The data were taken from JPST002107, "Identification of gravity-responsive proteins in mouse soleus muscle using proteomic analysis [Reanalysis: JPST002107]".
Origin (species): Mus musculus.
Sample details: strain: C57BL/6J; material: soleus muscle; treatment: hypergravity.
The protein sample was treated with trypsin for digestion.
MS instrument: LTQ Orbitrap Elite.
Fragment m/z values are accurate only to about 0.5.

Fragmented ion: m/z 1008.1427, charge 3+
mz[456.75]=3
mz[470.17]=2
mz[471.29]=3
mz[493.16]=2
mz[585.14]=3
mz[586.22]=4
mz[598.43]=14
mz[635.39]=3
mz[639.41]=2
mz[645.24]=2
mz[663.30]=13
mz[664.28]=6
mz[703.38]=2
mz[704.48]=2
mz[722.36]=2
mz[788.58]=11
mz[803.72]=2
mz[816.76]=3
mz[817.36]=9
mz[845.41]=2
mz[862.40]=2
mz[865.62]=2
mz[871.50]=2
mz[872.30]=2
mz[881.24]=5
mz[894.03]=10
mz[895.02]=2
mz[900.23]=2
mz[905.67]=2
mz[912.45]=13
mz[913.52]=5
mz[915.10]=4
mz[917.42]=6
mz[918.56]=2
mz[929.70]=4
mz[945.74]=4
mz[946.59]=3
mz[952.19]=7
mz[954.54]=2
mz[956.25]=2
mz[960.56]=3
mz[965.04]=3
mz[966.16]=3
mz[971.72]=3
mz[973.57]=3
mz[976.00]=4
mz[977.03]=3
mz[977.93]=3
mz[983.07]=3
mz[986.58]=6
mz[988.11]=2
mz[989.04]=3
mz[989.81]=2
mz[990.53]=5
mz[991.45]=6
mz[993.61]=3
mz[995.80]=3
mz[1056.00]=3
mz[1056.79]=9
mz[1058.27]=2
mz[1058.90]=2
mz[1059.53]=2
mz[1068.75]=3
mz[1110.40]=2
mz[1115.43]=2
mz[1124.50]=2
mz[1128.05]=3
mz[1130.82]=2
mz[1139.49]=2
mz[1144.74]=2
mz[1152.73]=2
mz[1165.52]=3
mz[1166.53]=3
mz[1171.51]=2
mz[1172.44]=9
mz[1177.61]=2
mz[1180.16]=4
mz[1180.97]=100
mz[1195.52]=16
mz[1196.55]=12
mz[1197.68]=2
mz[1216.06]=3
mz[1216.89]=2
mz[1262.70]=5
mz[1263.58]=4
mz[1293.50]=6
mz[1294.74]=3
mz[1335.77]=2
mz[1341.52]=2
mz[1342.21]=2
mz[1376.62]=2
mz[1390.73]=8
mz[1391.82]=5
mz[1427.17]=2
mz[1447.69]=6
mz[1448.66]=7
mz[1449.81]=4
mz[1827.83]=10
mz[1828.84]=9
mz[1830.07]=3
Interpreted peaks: 598.43 = y(13)²⁺; 663.30 = b(8); 664.28 = b(8) isotope; 788.58 = y(17)²⁺; 817.36 = y(18)²⁺; 912.45 = y(10); 913.52 = y(10) isotope; 991.45 = b(22)²⁺; 1056.00 = b(23)²⁺; 1180.97 = y(25)²⁺; 1195.52 = y(13); 1196.55 = y(13) isotope; 1216.06 = y(26)²⁺; 1262.70 = b(14); 1263.58 = b(14) isotope; 1341.52 = y(29)²⁺; 1390.73 = b(15); 1391.82 = b(15) isotope; 1447.69 = b(16); 1827.83 = b(20); 1828.84 = b(20) isotope
Best match: GLP[Oxidation]GPPGAP[Oxidation]GPQGFQGPPGEPGEPGGSGPMGPR
Conf.: 0.25
Close rivals: GLPGPP[Oxidation]GAP[Oxidation]GPQGFQGPPGEPGEPGGSGPMGPR 0.05; GLP[Oxidation]GPPGAPGP[Oxidation]QGFQGPPGEPGEPGGSGPMGPR 0.05
Localization is not certain.
Observed mass: 3021.406 Da